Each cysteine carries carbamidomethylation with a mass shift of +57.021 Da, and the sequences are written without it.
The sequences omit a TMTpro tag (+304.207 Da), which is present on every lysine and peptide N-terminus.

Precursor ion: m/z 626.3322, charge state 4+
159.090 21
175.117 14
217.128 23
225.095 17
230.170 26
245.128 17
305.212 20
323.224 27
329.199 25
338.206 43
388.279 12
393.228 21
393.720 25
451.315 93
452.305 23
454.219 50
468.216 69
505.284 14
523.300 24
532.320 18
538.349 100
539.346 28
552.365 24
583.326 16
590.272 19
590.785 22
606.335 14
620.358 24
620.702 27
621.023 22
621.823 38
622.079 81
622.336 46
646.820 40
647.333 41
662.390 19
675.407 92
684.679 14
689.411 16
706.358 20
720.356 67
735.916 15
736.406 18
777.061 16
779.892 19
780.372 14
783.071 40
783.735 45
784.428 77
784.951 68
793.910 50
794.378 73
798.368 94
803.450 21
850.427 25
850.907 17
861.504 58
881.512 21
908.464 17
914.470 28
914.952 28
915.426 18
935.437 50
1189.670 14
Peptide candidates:
1) FCADHPFLFFIQHSK | 99%
PTMs: only the fixed ones | Calculated monoisotopic mass: 2501.3175 Da | Explained intensity: 50% | Backbone bonds with an ion: 10 of 14 | Source protein: Serpin B6 (SERPINB6, P35237) | Location: 349-363 | Precursor neutral mass: 2501.300 Da | Residues the ladder does not order: F1-D4, F10-I11
Peak annotations: 225.095: int HS, 245.128: int PF, 305.212: whole tag, 329.199: y3-H2O(2+), 338.206: y3(2+), 393.228: y4-H2O(2+), 393.720: y4-NH3(2+), 451.315: y1, 468.216: b5(2+), 523.300: y10(3+), 532.320: y6(2+), 538.349: y2, 590.272: b7(2+), 621.823: parent-H2O(4+), 622.079: parent-NH3(4+), 646.820: b8(2+), 662.390: y8(2+), 675.407: y3, 684.679: b14(3+), 720.356: b9(2+), 735.916: y9(2+), 780.372: b4-H2O, 798.368: b4, 803.450: y4, 850.427: b11(2+), 914.470: b12(2+), 935.437: b5

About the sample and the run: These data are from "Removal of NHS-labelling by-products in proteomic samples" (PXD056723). The study's record names Homo sapiens and Bos taurus. Tryptic digests labelled with TMTpro, quenched/treated with Tris, hydroxylamine or methylamine (or methanol, ammonium hydroxide for protein mix, 3 h); channels pooled and phosphopeptides enriched with magnetic Zr IMAC beads; LC-MS/MS on Orbitrap Ascend. Digested with trypsin. Acquired on Orbitrap Ascend with HCD.